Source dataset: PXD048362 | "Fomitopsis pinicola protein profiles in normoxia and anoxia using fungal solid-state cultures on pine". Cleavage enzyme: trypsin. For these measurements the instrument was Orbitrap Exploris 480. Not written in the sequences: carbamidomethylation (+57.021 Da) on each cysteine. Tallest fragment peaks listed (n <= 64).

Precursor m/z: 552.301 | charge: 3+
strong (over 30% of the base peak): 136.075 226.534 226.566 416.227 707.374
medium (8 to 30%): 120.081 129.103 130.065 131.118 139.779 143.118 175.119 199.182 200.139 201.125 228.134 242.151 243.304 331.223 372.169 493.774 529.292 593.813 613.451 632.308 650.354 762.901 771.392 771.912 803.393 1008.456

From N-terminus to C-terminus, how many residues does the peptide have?
Length: 14 residues.

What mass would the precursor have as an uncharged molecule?
With 1.00728 as the proton mass, (m/z − 1.00728) × 3 = 1653.881 Da.

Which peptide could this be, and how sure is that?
{"IQNLEALLQDADRR": "99%"}

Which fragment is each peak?
175.119 [y1], 331.223 [y2], 632.308 [y5], 493.774 [y8²⁺], 529.292 [y9²⁺], 593.813 [y10²⁺], 650.354 [y11²⁺], 707.374 [y12²⁺], 771.392 [y13²⁺], 242.151 [b2], 372.169 [y6-NH3²⁺], 762.901 [y13-NH3²⁺]

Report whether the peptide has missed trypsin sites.
1, located after R13.

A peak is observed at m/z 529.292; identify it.
m/z 529.292 is assigned as y9²⁺, that is, the last 9 residues (ALLQDADRR), charge 2+.